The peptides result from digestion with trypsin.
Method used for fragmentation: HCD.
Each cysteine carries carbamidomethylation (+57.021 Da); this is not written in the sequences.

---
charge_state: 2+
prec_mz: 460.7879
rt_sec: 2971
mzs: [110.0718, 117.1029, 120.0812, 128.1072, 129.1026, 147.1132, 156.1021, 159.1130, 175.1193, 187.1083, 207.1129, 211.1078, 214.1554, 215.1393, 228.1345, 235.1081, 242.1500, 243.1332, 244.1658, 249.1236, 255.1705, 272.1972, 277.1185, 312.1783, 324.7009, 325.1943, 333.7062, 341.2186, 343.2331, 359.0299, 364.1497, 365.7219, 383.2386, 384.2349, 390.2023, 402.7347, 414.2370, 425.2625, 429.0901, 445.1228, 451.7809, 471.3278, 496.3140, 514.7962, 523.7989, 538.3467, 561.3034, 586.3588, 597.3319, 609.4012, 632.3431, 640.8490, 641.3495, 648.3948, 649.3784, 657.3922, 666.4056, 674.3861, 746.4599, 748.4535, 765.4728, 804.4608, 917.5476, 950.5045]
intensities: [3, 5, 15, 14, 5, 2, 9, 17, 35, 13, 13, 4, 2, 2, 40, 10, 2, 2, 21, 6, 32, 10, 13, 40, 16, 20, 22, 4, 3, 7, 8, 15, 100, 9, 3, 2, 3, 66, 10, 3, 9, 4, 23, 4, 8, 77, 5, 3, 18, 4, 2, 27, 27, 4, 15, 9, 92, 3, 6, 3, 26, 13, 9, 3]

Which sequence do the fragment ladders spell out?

The precursor has m/z 460.7879 and charge 2+, which gives a neutral mass of 919.561 Da.

y ladder as read from the C-terminus, with water plus a proton (19.018) as the base:
y1 175.1193: +156.1015 = R
y2 312.1783: +137.0590 = H
y3 425.2625: +113.0842 = L/I
y4 538.3467: +113.0842 = L/I
y5 666.4056: +128.0589 = Q
y6 765.4728: +99.0672 = V
From the last y ion to the intact peptide (MH+): 155.10 = L/I with the terminal +42.01

b series from the N-terminal end, starting value H+ (1.007):
b1 156.1021: +155.0948 = L/I with the terminal +42.01
b2 255.1705: +99.0684 = V
b4 496.3140: +241.1435 = tentatively L/I + Q, order unknown
b5 609.4012: +113.0872 = L/I
b6 746.4599: +137.0587 = H
Delta mass, final b ion to full peptide (MH+ minus water): 156.10 = R

(+42.01)-LVQILHR matches; calculated mass 919.560 Da. The steps do not tell L from I, so the letters chosen there are not shown by the ladders.

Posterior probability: 99%
Peaks accounted for: 110.0718: immonium H, 128.1072: a1, 156.1021: b1, 175.1193: y1, 214.1554: internal QI-28, 228.1345: internal VQ, 242.1500: internal QI, 255.1705: b2, 312.1783: y2, 325.1943: y5-17^2, 333.7062: y5^2, 341.2186: internal VQI, 383.2386: y6^2, 425.2625: y3, 451.7809: precursor-18^2, 496.3140: b4, 538.3467: y4, 609.4012: b5, 649.3784: y5-17, 666.4056: y5, 746.4599: b6, 748.4535: y6-17, 765.4728: y6